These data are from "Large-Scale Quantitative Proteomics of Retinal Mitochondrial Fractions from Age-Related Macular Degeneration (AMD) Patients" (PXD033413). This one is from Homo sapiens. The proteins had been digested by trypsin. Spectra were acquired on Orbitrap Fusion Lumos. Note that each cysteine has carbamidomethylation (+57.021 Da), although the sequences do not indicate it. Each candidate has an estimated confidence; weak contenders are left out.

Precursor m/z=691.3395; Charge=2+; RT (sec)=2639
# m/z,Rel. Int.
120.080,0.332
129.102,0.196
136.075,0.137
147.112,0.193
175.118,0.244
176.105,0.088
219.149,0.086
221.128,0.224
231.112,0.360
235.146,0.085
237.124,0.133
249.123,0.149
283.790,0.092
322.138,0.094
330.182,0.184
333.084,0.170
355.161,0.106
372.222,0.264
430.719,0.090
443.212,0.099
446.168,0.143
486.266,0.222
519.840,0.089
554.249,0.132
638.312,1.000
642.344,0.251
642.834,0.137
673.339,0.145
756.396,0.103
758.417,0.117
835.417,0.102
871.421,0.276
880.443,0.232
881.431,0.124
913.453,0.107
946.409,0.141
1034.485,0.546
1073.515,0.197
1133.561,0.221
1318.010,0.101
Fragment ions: {"147.112": "y1", "372.222": "y3", "486.266": "y4", "756.396": "y7", "871.421": "y8", "1034.485": "y9", "1133.561": "y10", "249.123": "b2", "129.102": "y1-H2O", "231.112": "b2-H2O", "330.182": "b3-H2O", "221.128": "a2", "120.080": "imm F", "136.075": "imm Y"}
Peptide matches: {"FTVYDNGVNPQK": "99%"}
Backbone bonds with an ion: 7 of 11; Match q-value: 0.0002; Protein match: Tubby protein homolog (TUB, P50607); Taxon: Homo sapiens; Observed mass: 1380.664 Da